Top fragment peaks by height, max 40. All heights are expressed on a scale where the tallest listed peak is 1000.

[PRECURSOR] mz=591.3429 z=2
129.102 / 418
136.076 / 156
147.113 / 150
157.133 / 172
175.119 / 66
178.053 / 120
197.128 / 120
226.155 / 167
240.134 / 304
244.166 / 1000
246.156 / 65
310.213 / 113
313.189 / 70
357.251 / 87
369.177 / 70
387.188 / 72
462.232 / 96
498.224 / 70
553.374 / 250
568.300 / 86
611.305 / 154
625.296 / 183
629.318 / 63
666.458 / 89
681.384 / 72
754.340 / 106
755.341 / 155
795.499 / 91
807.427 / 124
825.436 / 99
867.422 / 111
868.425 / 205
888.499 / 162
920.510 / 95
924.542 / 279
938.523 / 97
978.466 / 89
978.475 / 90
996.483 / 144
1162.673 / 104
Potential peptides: {"EKEELPVIPK": "99%"}
Modifications: none
Error: +0.8 ppm
Matched intensity: 63%
Bond coverage: 7 of 9
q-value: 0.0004
Organism: Mus musculus
Precursor neutral mass: 1180.671 Da
Stretches of unproven order: E1-K2, P6-V7
Peak assignments: 129.102 y1-H2O, 147.113 y1, 197.128 int(PV), 226.155 y2-H2O, 240.134 b2-H2O, 244.166 y2, 310.213 int(LPV), 357.251 y3, 369.177 b3-H2O, 387.188 b3, 498.224 b4-H2O, 553.374 y5, 611.305 b5-H2O, 629.318 b5, 666.458 y6, 795.499 y7, 807.427 b7-H2O, 825.436 b7, 920.510 b8-H2O, 924.542 y8, 938.523 b8

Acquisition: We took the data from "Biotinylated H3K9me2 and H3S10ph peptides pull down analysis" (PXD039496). The analysed material came from Mus musculus. The sample: strain: EGFP-SSC cell line; material: spermatogonial stem cell lysate; time: 48 h differentiation co-culture; extract: biotin-streptavidin peptide pull-down, on-bead digest. Protein cleavage by trypsin. Analysis was carried out on Orbitrap Fusion Lumos. Fragment m/z values are singly charged equivalents where a charge could be assigned, and as recorded otherwise.